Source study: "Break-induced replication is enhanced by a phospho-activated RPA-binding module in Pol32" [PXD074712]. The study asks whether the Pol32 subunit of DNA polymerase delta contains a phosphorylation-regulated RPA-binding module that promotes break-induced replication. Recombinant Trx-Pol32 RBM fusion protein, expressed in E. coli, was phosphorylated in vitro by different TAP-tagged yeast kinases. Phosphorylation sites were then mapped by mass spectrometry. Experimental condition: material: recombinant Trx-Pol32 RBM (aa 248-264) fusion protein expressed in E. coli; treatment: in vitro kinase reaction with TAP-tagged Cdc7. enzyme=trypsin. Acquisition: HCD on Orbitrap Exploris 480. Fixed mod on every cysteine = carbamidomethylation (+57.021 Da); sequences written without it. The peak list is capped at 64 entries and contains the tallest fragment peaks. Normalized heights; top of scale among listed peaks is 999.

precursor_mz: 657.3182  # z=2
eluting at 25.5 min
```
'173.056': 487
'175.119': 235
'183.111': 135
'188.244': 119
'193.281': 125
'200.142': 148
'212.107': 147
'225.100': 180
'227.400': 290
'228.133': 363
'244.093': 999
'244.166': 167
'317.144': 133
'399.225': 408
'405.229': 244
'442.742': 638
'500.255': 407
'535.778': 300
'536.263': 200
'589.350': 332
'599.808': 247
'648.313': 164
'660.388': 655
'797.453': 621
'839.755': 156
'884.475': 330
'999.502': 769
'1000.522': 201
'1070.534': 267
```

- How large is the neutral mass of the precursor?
  (m/z − 1.00728) × 2 = 1312.622 Da.

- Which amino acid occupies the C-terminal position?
  Arginine (R).

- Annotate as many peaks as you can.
  175.119: y1
405.229: y3
589.350: y5
660.388: y6
797.453: y7
399.225: y7++
884.475: y8
442.742: y8++
999.502: y9
500.255: y9++
1070.534: y10
535.778: y10++
599.808: y12++
173.056: b2
244.093: b3
648.313: precursor-H2O++
225.100: internal SH

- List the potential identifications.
  DGAAN(+0.98)SHAAIMVR (confident)